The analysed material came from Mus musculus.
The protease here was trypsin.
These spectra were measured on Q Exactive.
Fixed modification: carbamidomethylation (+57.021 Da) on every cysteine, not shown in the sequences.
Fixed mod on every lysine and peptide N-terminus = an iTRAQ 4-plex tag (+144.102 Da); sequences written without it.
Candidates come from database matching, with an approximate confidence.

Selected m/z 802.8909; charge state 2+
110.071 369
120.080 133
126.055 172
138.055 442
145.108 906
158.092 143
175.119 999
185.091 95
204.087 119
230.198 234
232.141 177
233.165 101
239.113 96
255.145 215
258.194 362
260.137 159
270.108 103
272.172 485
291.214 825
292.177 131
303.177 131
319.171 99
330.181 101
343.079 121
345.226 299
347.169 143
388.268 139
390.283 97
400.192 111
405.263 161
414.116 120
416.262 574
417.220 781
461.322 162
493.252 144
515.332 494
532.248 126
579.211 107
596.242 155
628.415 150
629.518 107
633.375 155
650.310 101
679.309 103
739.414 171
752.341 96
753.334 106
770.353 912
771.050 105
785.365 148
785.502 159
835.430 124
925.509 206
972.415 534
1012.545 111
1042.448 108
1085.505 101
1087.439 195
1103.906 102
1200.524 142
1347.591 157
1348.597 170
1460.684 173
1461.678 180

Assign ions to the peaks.
mz,ion
175.119,y1
770.353,y6
145.108,tag ion
417.220,y3
972.415,y8
110.071,imm(H)
258.194,b1
230.198,a1
1087.439,y9
1348.597,y11 13C
405.263,b2
1347.591,y11
633.375,b4
158.092,y1-NH3
1200.524,y10
120.080,imm(F)
303.177,y2
532.248,y4
835.430,b6
400.192,y3-NH3
753.334,y6-NH3
752.341,y6-H2O

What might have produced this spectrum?
* IFIDSDHTDNQR (0.99)

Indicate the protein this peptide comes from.
Protein disulfide-isomerase (P4hb, P09103), residues 291 to 302.

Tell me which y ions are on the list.
y1, y2, y3, y4, y6, y8, y9, y10 and y11.

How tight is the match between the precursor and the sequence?
The m/z calculates to 802.8929, so the error is -2.5 ppm.

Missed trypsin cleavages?
Zero missed sites.